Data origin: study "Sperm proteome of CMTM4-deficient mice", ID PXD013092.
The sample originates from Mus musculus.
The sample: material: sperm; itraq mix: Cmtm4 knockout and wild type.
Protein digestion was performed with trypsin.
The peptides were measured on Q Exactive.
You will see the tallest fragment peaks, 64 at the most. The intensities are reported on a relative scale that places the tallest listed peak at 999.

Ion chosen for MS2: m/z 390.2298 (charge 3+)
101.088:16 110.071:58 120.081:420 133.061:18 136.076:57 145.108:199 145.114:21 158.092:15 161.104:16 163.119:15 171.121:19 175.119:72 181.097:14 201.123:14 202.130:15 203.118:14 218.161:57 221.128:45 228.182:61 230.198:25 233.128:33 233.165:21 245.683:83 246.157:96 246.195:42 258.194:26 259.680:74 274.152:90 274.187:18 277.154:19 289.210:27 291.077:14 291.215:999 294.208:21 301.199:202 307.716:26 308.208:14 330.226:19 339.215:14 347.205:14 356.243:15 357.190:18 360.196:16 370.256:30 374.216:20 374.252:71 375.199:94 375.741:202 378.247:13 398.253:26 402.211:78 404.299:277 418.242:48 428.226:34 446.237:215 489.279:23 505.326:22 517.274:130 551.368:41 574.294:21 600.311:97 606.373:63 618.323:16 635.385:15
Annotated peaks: 291.215 is y1 +K(+144.10); 404.299 is y2 +L; 551.368 is y3 +F; 274.152 is b1 +(+144.10)-E; 375.199 is b2 +T; 446.237 is b3 +A; 517.274 is b4 +A; 618.323 is b5 +T; 274.187 is y1-NH3; 635.385 is y4-NH3; 357.190 is b2-H2O; 428.226 is b3-H2O; 600.311 is b5-H2O; 246.157 is a1; 347.205 is a2; 418.242 is a3; 489.279 is a4; 120.081 is imm. F; 145.108 is whole tag
Ranked matches:
#1 (+144.10)-ETAATFLK(+144.10) [99%]
PTMs: an iTRAQ 4-plex tag on the N-terminus and an iTRAQ 4-plex tag on K8; Elemental formula: C48[13C]6H89N11[15N]2O15; Monoisotopic mass: 1167.6743 Da; Precursor error: -5.8 ppm; Matched intensity: 62%; Bond coverage: 7 of 7; Protein match: Nuclear protein localization protein 4 homolog (Nploc4, P60670); Protein positions: 24-31; Observed mass: 1167.668 Da